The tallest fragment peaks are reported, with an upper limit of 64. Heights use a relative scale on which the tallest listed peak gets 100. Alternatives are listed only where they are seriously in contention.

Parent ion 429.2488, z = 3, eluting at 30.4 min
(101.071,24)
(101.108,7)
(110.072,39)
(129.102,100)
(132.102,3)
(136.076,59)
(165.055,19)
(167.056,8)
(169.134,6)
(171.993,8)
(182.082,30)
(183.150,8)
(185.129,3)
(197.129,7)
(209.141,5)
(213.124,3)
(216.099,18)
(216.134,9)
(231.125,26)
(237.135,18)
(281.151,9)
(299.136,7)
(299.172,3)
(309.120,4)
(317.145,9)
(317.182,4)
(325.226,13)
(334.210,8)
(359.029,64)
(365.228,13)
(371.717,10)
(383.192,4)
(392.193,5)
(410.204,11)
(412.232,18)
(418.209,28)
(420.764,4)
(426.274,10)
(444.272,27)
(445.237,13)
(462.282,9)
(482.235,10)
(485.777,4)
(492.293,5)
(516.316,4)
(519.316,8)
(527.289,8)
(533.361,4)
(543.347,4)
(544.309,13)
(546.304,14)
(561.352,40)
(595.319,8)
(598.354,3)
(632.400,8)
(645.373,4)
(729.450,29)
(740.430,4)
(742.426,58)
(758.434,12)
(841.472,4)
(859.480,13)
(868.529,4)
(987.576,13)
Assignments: [(182.082, "y1"), (281.151, "y2"), (418.209, "y3"), (546.304, "y4"), (645.373, "y5"), (742.426, "y6"), (371.717, "y6²⁺"), (317.182, "b3"), (445.237, "b4"), (544.309, "b5"), (740.430, "b7"), (868.529, "b8"), (213.124, "b2-NH3"), (299.172, "b3-H2O"), (527.289, "b5-NH3"), (987.576, "b9-H2O"), (101.108, "a1"), (516.316, "a5"), (299.136, "int. TSQ-H2O"), (317.145, "int. TSQ"), (325.226, "int. PVK"), (365.228, "int. VKH"), (462.282, "int. PVKH"), (561.352, "int. PVKHV"), (101.071, "immonium Q"), (110.072, "immonium H"), (136.076, "immonium Y")]
Putative IDs:
1. KTSQVPVKHVY (confidence 0.99)
Mods: none
Monoisotopic mass: 1284.7190 Da
Mass error: +4.3 ppm
Share of listed intensity explained: 47%
Bond coverage: 8 of 10
Protein match: BTB/POZ domain-containing protein KCTD5 (KCTD5, Q9NXV2)
Location: 148-158
Order taken from the database: K1-S3
Looks chimeric with: KPLSKTAL, 2+, precursor 429.28. Ions: y1 132.102, b4 426.274, y5 519.316, y6 632.400, y7 729.450

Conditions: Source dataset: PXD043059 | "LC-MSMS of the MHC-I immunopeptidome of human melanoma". Species sampled: Homo sapiens. Experimental condition: extract: MHC class I immunoprecipitated peptides. No enzymatic digestion preceded the measurement of these peptides. Acquired on orbitrap.